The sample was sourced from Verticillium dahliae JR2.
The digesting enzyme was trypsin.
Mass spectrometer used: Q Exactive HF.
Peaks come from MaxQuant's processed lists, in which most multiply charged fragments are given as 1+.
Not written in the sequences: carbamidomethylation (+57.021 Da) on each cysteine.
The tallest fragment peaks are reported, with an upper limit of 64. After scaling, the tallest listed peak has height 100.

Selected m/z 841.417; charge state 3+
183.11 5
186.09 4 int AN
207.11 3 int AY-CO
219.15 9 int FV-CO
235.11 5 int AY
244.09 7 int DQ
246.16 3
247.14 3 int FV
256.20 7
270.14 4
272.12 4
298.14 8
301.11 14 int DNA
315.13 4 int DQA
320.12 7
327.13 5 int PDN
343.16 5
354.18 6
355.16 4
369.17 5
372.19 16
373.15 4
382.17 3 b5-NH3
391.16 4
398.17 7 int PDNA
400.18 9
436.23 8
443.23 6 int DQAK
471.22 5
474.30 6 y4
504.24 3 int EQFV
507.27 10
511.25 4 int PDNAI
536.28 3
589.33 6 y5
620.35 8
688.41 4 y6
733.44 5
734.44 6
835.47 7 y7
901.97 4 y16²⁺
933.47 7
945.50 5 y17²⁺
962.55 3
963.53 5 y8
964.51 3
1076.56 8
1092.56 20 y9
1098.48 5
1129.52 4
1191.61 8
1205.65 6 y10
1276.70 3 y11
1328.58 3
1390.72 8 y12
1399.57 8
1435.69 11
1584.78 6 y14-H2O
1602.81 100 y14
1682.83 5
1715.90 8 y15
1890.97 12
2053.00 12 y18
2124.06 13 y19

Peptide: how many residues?
Its length is 24 residues.

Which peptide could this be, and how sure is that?
* GANGVAYSSLPDNAIEQFVDQAKK [90%]

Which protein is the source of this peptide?
Pyruvate carboxylase (BJF96_g10125, A0AA45AGV3), residues 656 to 679; the same sequence is also encoded elsewhere (other genes: 1).

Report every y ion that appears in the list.
y4, y5, y6, y7, y8, y9, y10, y11, y12, y14, y15, y16, y17, y18 and y19.

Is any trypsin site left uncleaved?
No cut occurred after K23, so the count is 1.

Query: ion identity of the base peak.
That peak, m/z 1602.81, is y14: the last 14 residues (PDNAIEQFVDQAKK), charge 1+.